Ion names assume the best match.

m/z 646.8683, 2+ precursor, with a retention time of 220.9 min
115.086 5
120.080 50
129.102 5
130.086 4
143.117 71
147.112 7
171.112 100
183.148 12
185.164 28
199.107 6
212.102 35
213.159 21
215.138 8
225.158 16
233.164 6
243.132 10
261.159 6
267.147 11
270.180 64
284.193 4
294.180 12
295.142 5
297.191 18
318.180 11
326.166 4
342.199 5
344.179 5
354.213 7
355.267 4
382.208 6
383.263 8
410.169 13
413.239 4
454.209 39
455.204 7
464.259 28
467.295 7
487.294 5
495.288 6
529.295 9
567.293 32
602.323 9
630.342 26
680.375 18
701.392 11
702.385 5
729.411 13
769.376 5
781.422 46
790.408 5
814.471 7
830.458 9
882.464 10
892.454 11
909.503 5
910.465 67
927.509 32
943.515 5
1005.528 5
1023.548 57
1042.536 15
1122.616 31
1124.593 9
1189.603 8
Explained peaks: 147.112 [y1]; 294.180 [y2]; 454.209 [y3]; 567.293 [y4]; 680.375 [y5]; 781.422 [y6]; 910.465 [y7]; 1023.548 [y8]; 1122.616 [y9]; 171.112 [b2]; 270.180 [b3]; 383.263 [b4]; 129.102 [y1-H2O]; 130.086 [y1-NH3]; 382.208 [y6-H2O++]; 892.454 [y7-H2O]; 1005.528 [y8-H2O]; 143.117 [a2]; 355.267 [a4]; 185.164 [int(VL-CO)]; 213.159 [int(VL)]; 215.138 [int(TL)]; 243.132 [int(LE)]; 342.199 [int(VLE)]; 344.179 [int(LET)]; 120.080 [immonium F]
Assignment: AVVLETLLC[Carbamidomethyl]FK
Confidence: high
Modified residues: carbamidomethylation on C9 | Elemental formula: C60H101N13O16S | Calculated mass: 1291.7210 Da | Matched intensity: 64% | Backbone bonds with an ion: 9 of 10 | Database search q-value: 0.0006 | Precursor neutral mass: 1291.722 Da | Order not fixed by the main ion series: A1-V2

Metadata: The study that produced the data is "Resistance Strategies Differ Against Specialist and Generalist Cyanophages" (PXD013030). Sample conditions: organism: Synechococcus; treatment: cyanophage infection. Proteins were subjected to digestion with trypsin. The spectra come from Q Exactive, and fragmentation was by HCD.